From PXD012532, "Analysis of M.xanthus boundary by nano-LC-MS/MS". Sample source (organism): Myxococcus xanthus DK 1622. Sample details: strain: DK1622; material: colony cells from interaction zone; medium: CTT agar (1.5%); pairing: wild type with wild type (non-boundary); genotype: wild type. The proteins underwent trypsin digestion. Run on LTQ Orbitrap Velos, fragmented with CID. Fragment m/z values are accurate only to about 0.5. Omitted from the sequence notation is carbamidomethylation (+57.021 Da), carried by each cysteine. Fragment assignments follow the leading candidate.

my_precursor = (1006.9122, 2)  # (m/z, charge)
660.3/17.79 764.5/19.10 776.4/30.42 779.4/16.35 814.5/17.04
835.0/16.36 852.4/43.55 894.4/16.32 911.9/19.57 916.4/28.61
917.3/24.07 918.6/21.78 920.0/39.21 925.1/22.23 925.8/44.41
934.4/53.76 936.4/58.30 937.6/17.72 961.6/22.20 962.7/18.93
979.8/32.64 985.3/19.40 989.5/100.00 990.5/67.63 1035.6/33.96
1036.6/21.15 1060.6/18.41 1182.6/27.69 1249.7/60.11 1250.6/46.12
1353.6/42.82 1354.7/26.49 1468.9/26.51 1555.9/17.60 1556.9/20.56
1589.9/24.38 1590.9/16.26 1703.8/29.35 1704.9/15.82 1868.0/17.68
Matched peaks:
m/z 776.4: y6
m/z 936.4: y7
m/z 1035.6: y8
m/z 1182.6: y9
m/z 1353.6: y11
m/z 1468.9: y12
m/z 1555.9: y13
m/z 660.3: b5
m/z 1703.8: b14
m/z 918.6: y7-H2O
m/z 814.5: b7-NH3
m/z 961.6: b8-NH3
m/z 1060.6: b9-NH3
m/z 937.6: y7 iso1
m/z 1036.6: y8 iso1
m/z 1354.7: y11 iso1
m/z 1556.9: y13 iso1
m/z 1704.9: b14 iso1
Plausible peptides:
* FYFSDGNFVCHQSNYQ, probability 0.99
PTMs: only the fixed ones
Formula: C91H117N23O28S
Source protein: Uncharacterized protein (MXAN_4860, Q1D2V4)
Position in protein: 307-322
Peptide ends: one end was not made by the enzyme
Residues whose order the peaks leave open: F1-F3, G6-N7, H11-N14, Y15-Q16